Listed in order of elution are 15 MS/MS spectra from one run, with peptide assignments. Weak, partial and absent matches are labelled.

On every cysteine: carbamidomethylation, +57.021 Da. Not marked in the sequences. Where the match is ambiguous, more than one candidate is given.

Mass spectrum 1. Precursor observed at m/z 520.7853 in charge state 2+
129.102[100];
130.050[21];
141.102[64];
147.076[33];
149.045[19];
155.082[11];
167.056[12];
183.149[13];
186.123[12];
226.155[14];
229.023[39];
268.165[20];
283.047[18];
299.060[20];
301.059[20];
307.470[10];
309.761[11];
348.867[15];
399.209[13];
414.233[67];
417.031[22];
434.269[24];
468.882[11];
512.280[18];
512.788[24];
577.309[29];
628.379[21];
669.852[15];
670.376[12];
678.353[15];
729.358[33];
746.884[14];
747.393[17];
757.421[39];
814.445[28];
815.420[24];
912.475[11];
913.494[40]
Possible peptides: {"KPHTPFRAS": "very likely"}
Formula: C47H73N15O12 | Precursor mass error: -0.3 ppm | Intensity explained: 13% | Neutral mass: 1039.556 Da
Matched peaks:
129.102[100] unassigned;
130.050[21] unassigned;
141.102[64] unassigned;
147.076[33] unassigned;
149.045[19] unassigned;
155.082[11] unassigned;
167.056[12] unassigned;
183.149[13] unassigned;
186.123[12] unassigned;
226.155[14] b2;
229.023[39] unassigned;
268.165[20] unassigned;
283.047[18] unassigned;
299.060[20] unassigned;
301.059[20] unassigned;
307.470[10] unassigned;
309.761[11] unassigned;
348.867[15] unassigned;
399.209[13] y7-H2O++;
414.233[67] unassigned;
417.031[22] unassigned;
434.269[24] unassigned;
468.882[11] unassigned;
512.280[18] parent-NH3++;
512.788[24] unassigned;
577.309[29] y5;
628.379[21] unassigned;
669.852[15] unassigned;
670.376[12] unassigned;
678.353[15] y6;
729.358[33] unassigned;
746.884[14] unassigned;
747.393[17] unassigned;
757.421[39] unassigned;
814.445[28] unassigned;
815.420[24] y7;
912.475[11] y8;
913.494[40] unassigned

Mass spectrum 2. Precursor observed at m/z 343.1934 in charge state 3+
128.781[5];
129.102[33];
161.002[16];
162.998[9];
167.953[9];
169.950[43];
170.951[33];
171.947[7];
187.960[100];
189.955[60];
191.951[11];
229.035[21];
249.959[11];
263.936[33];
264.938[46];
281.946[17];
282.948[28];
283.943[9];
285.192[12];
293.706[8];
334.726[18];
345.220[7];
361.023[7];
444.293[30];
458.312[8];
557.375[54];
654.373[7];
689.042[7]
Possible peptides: unknown
Neutral mass: 1026.558 Da

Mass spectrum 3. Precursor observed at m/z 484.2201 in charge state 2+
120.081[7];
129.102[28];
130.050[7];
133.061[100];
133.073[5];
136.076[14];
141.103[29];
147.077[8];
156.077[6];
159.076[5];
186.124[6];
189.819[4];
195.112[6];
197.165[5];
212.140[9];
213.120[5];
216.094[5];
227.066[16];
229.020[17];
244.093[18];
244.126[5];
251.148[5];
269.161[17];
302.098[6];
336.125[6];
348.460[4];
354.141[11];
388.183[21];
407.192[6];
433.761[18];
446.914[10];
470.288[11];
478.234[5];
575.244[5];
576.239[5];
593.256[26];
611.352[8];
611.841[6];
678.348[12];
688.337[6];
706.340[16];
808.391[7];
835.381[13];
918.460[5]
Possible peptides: {"KYDADLEN": "very likely"}
Formula: C41H62N10O17 | Precursor mass error: -3.9 ppm | Intensity explained: 41% | Protein's organism: Homo sapiens | Neutral mass: 966.426 Da
Matched peaks:
120.081[7] unassigned;
129.102[28] unassigned;
130.050[7] unassigned;
133.061[100] y1;
133.073[5] unassigned;
136.076[14] immonium Y;
141.103[29] unassigned;
147.077[8] unassigned;
156.077[6] unassigned;
159.076[5] unassigned;
186.124[6] unassigned;
189.819[4] unassigned;
195.112[6] unassigned;
197.165[5] unassigned;
212.140[9] unassigned;
213.120[5] unassigned;
216.094[5] unassigned;
227.066[16] unassigned;
229.020[17] unassigned;
244.093[18] y2-H2O;
244.126[5] unassigned;
251.148[5] unassigned;
269.161[17] unassigned;
302.098[6] internal-DAD;
336.125[6] unassigned;
348.460[4] unassigned;
354.141[11] unassigned;
388.183[21] unassigned;
407.192[6] b3;
433.761[18] unassigned;
446.914[10] unassigned;
470.288[11] unassigned;
478.234[5] b4;
575.244[5] b5-H2O;
576.239[5] unassigned;
593.256[26] b5;
611.352[8] unassigned;
611.841[6] unassigned;
678.348[12] a6;
688.337[6] unassigned;
706.340[16] b6;
808.391[7] unassigned;
835.381[13] b7;
918.460[5] unassigned

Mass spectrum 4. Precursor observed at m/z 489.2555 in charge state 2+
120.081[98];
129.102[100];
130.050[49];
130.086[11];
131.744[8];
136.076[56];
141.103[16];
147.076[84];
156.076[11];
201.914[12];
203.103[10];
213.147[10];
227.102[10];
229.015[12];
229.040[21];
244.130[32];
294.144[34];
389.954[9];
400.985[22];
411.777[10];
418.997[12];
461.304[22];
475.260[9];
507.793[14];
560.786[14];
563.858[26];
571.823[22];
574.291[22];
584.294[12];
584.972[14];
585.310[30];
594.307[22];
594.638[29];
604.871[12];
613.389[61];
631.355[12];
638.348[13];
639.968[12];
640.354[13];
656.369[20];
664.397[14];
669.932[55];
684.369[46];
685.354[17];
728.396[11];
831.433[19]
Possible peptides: {"KASGGPSVFQ": "very likely"}
Formula: C43H68N12O14 | Precursor mass error: -1.4 ppm | Intensity explained: 30% | Protein's organism: Homo sapiens | Neutral mass: 976.496 Da
Matched peaks:
120.081[98] immonium F;
129.102[100] unassigned;
130.050[49] y1-NH3;
130.086[11] unassigned;
131.744[8] unassigned;
136.076[56] unassigned;
141.103[16] unassigned;
147.076[84] y1;
156.076[11] unassigned;
201.914[12] unassigned;
203.103[10] unassigned;
213.147[10] unassigned;
227.102[10] unassigned;
229.015[12] unassigned;
229.040[21] unassigned;
244.130[32] unassigned;
294.144[34] y2;
389.954[9] unassigned;
400.985[22] unassigned;
411.777[10] unassigned;
418.997[12] unassigned;
461.304[22] unassigned;
475.260[9] unassigned;
507.793[14] unassigned;
560.786[14] unassigned;
563.858[26] unassigned;
571.823[22] unassigned;
574.291[22] unassigned;
584.294[12] unassigned;
584.972[14] unassigned;
585.310[30] unassigned;
594.307[22] unassigned;
594.638[29] unassigned;
604.871[12] unassigned;
613.389[61] unassigned;
631.355[12] unassigned;
638.348[13] unassigned;
639.968[12] unassigned;
640.354[13] unassigned;
656.369[20] a8;
664.397[14] unassigned;
669.932[55] unassigned;
684.369[46] b8;
685.354[17] unassigned;
728.396[11] unassigned;
831.433[19] b9

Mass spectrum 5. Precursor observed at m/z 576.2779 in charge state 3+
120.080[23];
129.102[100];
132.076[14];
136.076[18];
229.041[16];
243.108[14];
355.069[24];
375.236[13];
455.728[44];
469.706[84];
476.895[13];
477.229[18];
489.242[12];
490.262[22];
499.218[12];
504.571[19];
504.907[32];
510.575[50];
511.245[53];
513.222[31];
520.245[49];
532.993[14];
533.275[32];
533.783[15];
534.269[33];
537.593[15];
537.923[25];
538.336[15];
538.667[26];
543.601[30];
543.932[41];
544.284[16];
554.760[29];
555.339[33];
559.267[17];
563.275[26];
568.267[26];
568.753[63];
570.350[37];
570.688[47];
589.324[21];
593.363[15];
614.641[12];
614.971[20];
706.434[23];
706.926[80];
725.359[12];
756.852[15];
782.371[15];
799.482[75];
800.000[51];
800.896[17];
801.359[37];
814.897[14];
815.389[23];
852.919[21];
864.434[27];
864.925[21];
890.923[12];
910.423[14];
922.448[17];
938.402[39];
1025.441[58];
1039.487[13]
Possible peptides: unknown
Neutral mass: 1725.812 Da

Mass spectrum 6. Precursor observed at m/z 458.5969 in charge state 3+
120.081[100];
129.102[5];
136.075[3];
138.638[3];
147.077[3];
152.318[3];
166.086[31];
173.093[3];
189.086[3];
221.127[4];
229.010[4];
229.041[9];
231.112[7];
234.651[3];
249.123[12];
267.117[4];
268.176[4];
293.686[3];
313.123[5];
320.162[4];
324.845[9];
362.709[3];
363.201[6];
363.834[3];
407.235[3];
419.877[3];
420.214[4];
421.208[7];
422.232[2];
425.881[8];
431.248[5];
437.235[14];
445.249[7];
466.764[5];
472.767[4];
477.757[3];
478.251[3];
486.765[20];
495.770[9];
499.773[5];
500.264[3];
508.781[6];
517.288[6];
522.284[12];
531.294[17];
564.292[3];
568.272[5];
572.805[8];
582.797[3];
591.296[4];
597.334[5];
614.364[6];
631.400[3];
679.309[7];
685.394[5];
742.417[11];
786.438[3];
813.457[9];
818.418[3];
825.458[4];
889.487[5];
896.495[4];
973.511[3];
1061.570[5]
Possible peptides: unassigned
Neutral mass: 1372.769 Da

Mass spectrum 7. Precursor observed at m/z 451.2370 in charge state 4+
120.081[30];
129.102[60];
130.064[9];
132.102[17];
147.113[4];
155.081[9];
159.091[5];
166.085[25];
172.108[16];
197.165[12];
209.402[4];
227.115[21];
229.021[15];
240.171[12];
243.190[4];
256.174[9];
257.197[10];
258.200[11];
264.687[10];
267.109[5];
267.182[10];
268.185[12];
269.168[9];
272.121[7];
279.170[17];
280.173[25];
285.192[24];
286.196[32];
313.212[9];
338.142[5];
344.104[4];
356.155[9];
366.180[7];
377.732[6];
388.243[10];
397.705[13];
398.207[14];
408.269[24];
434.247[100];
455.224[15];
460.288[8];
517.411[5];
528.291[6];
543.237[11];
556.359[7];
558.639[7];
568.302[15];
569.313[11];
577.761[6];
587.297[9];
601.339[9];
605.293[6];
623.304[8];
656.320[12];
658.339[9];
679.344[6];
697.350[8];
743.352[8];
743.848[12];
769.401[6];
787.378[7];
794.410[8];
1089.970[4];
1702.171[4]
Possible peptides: no peptide assigned
Neutral mass: 1800.919 Da
A peptide near this m/z would explain some peaks: KKWLPELVEHA (3+), giving 227.115: y2 | 257.197: b2 | 356.155: y3 | 455.224: y4 | 556.359: b4 | 697.350: y6 | 794.410: y7

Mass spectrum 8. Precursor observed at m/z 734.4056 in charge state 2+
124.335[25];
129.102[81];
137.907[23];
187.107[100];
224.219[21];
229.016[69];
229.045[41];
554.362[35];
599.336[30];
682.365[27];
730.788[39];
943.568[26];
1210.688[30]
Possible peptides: {"KNVVLPTETEVAPA": "toss-up"}
Neutral mass: 1466.797 Da
Matched peaks:
124.335[25] unassigned;
129.102[81] unassigned;
137.907[23] unassigned;
187.107[100] y2;
224.219[21] unassigned;
229.016[69] unassigned;
229.045[41] unassigned;
554.362[35] b5;
599.336[30] unassigned;
682.365[27] unassigned;
730.788[39] unassigned;
943.568[26] unassigned;
1210.688[30] b11

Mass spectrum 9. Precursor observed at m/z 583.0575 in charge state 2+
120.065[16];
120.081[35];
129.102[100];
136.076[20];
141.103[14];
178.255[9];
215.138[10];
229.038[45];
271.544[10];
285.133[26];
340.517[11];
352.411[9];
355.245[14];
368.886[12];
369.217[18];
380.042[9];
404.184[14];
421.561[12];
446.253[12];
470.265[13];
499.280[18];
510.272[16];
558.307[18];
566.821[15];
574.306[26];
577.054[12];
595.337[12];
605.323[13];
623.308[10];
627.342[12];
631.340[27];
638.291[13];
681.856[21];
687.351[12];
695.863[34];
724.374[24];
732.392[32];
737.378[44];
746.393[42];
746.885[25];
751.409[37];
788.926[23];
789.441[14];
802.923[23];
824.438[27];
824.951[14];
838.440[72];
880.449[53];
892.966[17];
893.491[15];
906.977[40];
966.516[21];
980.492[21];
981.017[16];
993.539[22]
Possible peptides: not identified
Neutral mass: 1164.100 Da

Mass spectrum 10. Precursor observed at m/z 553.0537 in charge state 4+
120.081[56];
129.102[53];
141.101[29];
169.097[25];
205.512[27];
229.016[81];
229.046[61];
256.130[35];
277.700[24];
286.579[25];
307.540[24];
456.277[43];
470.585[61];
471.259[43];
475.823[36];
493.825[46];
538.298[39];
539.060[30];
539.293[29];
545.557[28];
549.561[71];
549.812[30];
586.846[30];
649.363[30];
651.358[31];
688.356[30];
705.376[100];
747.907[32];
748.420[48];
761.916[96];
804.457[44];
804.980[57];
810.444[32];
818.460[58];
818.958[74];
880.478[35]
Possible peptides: unassigned
Neutral mass: 2208.186 Da

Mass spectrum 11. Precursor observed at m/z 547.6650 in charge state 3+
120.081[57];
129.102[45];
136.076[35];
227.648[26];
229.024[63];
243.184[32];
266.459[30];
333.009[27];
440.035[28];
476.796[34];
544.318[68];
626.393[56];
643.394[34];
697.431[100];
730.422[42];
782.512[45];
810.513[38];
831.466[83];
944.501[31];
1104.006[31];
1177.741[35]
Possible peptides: unknown
Neutral mass: 1639.973 Da

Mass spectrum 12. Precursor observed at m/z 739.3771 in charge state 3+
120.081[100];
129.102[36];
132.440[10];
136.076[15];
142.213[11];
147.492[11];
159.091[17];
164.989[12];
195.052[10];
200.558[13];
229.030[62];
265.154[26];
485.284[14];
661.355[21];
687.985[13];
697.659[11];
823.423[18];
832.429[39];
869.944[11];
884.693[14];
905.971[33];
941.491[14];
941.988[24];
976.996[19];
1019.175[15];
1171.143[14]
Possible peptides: unassigned
Neutral mass: 2215.109 Da

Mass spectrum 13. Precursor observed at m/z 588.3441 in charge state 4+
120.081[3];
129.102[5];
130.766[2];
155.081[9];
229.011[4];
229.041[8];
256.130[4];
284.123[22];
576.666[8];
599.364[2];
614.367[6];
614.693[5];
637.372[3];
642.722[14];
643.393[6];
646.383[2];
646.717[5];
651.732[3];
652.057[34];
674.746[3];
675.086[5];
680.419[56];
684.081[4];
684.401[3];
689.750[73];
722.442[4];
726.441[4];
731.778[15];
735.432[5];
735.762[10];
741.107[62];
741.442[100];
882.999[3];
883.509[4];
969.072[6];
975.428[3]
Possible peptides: unassigned
Neutral mass: 2349.347 Da

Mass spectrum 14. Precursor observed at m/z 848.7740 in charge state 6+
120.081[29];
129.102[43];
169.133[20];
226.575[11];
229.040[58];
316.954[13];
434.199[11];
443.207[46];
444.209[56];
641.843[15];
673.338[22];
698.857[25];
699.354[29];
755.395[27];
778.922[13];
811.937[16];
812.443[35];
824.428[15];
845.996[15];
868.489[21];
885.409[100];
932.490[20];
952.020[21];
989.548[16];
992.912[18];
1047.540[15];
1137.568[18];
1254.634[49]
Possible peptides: none found
Neutral mass: 5086.600 Da

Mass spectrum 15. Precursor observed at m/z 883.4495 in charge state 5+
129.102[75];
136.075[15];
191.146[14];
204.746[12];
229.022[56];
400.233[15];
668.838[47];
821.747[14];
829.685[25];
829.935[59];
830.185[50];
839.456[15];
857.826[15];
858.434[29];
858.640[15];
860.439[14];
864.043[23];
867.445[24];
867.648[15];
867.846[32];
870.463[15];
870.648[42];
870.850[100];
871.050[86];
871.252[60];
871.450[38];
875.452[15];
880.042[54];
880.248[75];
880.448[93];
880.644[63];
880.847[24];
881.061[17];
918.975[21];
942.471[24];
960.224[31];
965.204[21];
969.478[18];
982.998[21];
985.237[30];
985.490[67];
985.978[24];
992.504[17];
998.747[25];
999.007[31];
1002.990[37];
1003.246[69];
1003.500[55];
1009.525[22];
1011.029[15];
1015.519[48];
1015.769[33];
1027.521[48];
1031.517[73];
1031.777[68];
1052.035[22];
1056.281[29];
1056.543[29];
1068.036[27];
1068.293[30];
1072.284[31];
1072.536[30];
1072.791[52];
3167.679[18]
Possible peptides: unknown
Neutral mass: 4412.211 Da

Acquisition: Species: Homo sapiens. Sample conditions: material: frontal cortex; clinical group: Alzheimer's disease. Digestion of the proteins employed Lys-N. Instrument: Orbitrap Eclipse, HCD.